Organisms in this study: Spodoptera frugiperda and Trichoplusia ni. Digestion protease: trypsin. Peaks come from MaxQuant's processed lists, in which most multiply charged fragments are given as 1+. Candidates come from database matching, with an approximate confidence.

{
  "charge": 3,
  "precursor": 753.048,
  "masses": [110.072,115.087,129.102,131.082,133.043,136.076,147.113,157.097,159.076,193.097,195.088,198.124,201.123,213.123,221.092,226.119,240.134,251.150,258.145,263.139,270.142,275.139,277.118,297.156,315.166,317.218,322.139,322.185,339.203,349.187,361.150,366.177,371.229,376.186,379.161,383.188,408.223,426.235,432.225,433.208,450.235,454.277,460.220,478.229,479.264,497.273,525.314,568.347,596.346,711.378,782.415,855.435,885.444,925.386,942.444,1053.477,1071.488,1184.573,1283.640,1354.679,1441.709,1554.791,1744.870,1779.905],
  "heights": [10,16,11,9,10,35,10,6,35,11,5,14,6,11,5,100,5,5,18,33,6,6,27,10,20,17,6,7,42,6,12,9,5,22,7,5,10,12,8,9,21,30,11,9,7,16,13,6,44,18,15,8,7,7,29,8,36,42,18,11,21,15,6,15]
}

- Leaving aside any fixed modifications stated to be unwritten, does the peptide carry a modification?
  Modified: yes (carbamidomethylation on C14).

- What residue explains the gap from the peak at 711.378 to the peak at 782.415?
  Measured gap 71.037 versus residue mass 71.037: a match to alanine (A).

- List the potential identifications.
  1. TGVGYPQLSAVIEC(+57.02)ADAAHGLK (prob. 99%)

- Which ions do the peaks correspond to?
  147.113 → y1
317.218 → y3
454.277 → y4
525.314 → y5
596.346 → y6
711.378 → y7
782.415 → y8
942.444 → y9
1071.488 → y10
1184.573 → y11
1283.640 → y12
1354.679 → y13
1441.709 → y14
1554.791 → y15
1779.905 → y17
159.076 → b2
258.145 → b3
315.166 → b4
478.229 → b5
129.102 → y1-H2O
1053.477 → y10-H2O
240.134 → b3-H2O
297.156 → b4-H2O
460.220 → b5-H2O
885.444 → b9-H2O
131.082 → a2
450.235 → a5
157.097 → internal GV
193.097 → internal GY-CO
195.088 → internal HG
198.124 → internal PQ-CO
201.123 → internal LS
221.092 → internal GY
226.119 → internal PQ
339.203 → internal PQL
371.229 → internal LSAV
426.235 → internal PQLS
497.273 → internal PQLSA
110.072 → H immonium
133.043 → C(cam) immonium
136.076 → Y immonium

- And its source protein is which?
  GMP reductase (LOC118277337, A0A9R0DRH2, Spodoptera frugiperda), residues 192 to 213 (not unique: other genes encoding it, 3).

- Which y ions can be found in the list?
  y1, y3, y4, y5, y6, y7, y8, y9, y10, y11, y12, y13, y14, y15 and y17.

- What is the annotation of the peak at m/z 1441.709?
  The ion observed at m/z 1441.709 is y14. It represents the last 14 residues (SAVIECADAAHGLK), charge 1+.

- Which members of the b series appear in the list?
  b2, b3, b4 and b5.